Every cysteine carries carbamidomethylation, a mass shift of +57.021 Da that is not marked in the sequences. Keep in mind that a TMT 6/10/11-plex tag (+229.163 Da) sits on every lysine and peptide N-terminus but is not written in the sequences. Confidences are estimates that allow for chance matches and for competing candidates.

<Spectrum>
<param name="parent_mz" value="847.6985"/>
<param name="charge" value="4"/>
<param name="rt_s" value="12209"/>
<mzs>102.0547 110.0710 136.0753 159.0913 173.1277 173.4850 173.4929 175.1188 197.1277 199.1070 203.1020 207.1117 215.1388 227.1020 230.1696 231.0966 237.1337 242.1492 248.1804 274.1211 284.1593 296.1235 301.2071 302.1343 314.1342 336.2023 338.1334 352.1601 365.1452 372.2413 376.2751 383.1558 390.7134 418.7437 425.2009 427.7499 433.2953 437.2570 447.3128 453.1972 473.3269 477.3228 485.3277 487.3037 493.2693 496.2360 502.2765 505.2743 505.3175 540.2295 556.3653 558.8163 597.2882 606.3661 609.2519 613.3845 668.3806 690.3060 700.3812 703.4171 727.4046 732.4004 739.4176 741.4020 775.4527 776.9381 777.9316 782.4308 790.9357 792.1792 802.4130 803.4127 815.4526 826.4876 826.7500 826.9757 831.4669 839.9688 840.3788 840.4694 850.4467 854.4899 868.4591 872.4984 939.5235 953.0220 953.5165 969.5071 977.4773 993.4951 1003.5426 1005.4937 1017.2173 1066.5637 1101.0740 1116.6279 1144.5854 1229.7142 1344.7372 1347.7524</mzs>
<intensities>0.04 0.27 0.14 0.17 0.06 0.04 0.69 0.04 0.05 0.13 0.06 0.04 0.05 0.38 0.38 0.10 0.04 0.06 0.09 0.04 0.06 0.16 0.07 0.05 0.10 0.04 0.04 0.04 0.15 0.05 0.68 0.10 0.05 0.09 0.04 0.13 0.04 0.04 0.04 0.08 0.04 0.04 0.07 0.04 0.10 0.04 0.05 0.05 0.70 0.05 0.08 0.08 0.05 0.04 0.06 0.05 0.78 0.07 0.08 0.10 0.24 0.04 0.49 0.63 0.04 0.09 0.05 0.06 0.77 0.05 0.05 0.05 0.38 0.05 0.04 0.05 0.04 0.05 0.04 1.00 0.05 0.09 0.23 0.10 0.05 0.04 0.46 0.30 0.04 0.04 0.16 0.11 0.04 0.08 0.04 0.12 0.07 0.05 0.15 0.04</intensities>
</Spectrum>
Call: AALAGGTTMIIDHVVPEPESSLTEAYEK
Estimated confidence: 99%
Modified residues: only the fixed ones
Calculated mass: 3386.7685 Da
Error: -1.1 ppm
Bond coverage: 21 of 27
Order not shown by the fragments: G6-T8, P16-E17, P18-E19, S20-L22
Matched peaks:
102.0547	immonium E
110.0710	immonium H
136.0753	immonium Y
197.1277	int(VP)
199.1070	int(PE-CO)
203.1020	int(TT)
215.1388	int(LT)
227.1020	int(PE)
230.1696	intact tag
231.0966	int(TE)
237.1337	int(HV)
242.1492	int(LAG)
296.1235	int(PES-H2O)
301.2071	b1
302.1343	int(TEA)
314.1342	int(PES)
336.2023	int(HVV)
352.1601	int(DHV)
372.2413	b2
376.2751	y1
453.1972	int(PEPE)
485.3277	b3
487.3037	y2-H2O
505.3175	y2
540.2295	int(PEPES)
556.3653	b4
613.3845	b5
668.3806	y3
732.4004	b13-H2O²⁺
739.4176	y4
741.4020	b13²⁺
790.9357	b14²⁺
831.4669	b15-H2O²⁺
840.4694	b15²⁺
850.4467	y5-H2O
854.4899	b8-H2O
868.4591	y5
872.4984	b8
953.5165	b17²⁺
969.5071	y6
1003.5426	b9
1066.5637	b19²⁺
1101.0740	b20-H2O²⁺
1116.6279	b10
1144.5854	b21-H2O²⁺
1229.7142	b11
1344.7372	b12

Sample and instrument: Sample species: Sus scrofa domesticus. Sample conditions: strain: Large White; material: myocardial tissue. Peptides were generated by digestion with trypsin. Acquisition details: instrument Orbitrap Fusion, fragmentation HCD.